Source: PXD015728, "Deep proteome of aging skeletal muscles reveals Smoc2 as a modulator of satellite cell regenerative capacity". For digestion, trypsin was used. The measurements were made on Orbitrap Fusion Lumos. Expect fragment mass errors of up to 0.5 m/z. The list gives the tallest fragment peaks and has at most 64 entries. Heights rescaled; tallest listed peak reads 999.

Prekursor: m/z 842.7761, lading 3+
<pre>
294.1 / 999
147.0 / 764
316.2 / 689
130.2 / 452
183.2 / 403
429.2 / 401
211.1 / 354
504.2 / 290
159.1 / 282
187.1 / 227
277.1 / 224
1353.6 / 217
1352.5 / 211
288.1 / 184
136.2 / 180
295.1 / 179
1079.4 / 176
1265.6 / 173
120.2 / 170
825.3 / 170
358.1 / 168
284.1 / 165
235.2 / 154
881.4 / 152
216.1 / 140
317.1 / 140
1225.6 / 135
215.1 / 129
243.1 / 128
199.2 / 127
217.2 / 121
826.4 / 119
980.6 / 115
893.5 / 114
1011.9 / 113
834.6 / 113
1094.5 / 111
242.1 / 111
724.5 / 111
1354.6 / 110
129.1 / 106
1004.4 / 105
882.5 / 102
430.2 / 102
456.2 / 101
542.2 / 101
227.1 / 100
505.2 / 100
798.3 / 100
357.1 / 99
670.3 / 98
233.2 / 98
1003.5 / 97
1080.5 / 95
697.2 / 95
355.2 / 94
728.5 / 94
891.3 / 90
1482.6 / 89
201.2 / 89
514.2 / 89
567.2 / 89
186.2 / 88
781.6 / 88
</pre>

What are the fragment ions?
[(147.0, "y1 +Q"), (294.1, "y2 +F"), (504.2, "y4 +PI"), (316.2, "b2 +WE"), (429.2, "b3 +L"), (542.2, "b4 +L"), (670.3, "b5 +Q"), (798.3, "b6 +Q"), (1011.9, "b17²⁺"), (129.1, "y1-H2O"), (277.1, "y2-NH3"), (288.1, "a2"), (120.2, "immonium F"), (159.1, "immonium W"), (430.2, "b3 iso1"), (505.2, "y4 iso1")]

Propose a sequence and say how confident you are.
WELLQQMNVGTRPINLEPIFQ
Est. probability: 0.99

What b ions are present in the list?
b2, b3, b4, b5, b6 and b17.

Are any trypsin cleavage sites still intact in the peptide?
Zero.